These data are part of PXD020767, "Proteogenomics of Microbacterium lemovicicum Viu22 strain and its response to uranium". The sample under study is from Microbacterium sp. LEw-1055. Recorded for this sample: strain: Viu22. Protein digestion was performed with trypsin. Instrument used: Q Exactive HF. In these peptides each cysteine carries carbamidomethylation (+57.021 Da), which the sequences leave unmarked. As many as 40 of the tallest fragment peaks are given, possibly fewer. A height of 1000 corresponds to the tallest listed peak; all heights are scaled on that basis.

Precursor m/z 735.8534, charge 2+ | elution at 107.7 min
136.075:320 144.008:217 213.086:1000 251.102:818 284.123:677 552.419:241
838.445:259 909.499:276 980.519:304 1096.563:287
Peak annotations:
ion	m/z
y7	838.445
y8 +A	909.499
y9 +A	980.519
a2	251.102
internal-PD	213.086
internal-PDA	284.123
immonium Y	136.075
ID: DYPDAAALQFFGR
Confidence in the match: probable, 90%
Other contenders: none close
Molecular formula: C68H95N17O20
Calculated mass: 1469.6939 Da